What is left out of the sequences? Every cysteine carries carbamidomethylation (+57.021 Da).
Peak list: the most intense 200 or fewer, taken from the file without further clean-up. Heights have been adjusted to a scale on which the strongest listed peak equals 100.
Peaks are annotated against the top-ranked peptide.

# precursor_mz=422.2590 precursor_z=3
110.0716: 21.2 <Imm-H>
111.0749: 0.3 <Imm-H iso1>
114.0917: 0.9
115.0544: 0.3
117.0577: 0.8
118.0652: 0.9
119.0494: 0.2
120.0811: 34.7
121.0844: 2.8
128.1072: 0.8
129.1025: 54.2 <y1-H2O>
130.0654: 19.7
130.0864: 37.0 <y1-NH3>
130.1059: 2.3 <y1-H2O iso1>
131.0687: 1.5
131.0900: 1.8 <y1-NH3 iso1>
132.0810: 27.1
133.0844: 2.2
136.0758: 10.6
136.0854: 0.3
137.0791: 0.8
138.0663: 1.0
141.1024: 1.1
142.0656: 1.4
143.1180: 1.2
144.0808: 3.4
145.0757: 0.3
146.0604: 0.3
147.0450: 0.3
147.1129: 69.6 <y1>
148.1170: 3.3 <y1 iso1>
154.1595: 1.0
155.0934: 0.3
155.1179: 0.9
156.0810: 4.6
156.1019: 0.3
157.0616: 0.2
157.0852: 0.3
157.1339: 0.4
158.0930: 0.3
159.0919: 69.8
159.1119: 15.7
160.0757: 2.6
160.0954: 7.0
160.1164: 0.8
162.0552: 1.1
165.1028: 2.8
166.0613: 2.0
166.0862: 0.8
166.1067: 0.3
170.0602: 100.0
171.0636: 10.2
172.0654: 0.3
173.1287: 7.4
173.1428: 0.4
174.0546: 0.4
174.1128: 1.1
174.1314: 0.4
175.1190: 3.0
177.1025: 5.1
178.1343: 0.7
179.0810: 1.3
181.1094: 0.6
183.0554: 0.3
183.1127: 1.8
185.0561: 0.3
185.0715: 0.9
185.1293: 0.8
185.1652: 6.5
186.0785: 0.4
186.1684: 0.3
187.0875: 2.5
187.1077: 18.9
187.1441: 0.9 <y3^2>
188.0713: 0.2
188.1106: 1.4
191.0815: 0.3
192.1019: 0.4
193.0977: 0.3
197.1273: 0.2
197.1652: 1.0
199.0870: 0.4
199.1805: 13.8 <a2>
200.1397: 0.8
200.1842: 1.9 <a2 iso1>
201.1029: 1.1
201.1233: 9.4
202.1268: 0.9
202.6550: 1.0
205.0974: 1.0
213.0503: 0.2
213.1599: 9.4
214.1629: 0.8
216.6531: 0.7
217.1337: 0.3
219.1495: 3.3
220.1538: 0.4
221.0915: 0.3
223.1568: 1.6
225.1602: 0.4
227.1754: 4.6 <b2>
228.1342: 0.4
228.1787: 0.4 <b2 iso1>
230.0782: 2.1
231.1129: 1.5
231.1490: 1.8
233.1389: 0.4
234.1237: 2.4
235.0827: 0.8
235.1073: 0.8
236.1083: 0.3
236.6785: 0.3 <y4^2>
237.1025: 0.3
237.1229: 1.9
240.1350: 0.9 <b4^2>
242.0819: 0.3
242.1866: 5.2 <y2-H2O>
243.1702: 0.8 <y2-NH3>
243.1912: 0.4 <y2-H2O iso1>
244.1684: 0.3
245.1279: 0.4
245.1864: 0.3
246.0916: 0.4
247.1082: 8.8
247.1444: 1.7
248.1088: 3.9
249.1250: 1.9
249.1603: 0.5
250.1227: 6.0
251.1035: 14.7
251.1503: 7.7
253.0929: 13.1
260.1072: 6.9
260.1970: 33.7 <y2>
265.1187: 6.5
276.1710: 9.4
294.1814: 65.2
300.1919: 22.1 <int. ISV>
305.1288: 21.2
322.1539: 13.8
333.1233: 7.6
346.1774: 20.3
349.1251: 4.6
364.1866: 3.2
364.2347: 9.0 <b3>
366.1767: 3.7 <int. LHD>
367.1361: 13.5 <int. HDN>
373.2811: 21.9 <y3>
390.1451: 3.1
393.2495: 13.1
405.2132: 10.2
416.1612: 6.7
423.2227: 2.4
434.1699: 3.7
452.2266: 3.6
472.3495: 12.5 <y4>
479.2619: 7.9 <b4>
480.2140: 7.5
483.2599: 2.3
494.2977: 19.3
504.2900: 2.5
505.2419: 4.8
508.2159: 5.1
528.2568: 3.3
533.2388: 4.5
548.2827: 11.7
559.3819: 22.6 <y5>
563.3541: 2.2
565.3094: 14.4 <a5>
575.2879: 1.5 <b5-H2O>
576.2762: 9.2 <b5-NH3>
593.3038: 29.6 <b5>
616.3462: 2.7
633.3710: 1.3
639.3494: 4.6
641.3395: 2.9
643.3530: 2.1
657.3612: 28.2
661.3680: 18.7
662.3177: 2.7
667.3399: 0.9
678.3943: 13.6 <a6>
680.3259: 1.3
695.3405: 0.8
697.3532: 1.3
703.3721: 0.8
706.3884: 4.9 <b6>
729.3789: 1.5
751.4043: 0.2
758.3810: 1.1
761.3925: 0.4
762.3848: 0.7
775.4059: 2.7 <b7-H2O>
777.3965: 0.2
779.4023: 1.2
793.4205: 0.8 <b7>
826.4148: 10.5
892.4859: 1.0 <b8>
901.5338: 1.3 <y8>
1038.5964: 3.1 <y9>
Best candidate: LLHDNISVLLK
Reliability: very strong, 99%
Monoisotopic mass: 1263.7551 Da | Precursor mass error: +0.1 ppm | Intensity explained: 35% | Bonds covered: 9 of 10 | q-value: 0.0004 | Order not shown by the fragments: none

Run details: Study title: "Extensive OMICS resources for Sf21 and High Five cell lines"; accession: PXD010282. The study covers Spodoptera frugiperda and Trichoplusia ni. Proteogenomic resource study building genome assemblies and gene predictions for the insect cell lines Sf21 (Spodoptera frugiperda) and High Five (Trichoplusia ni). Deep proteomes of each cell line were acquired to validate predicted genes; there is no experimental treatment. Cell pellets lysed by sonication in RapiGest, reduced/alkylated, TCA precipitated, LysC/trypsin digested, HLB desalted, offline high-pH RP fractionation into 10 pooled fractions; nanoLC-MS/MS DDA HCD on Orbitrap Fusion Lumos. Conditions of this sample: strain: Sf21; material: cells; extract: tryptic peptides, high pH reversed-phase prefractionated; method: MaxQuant Andromeda peak list, HCD FTMS. Digestion: trypsin. Multiply charged fragments may be listed at their singly charged m/z, since the data were charge-deconvoluted.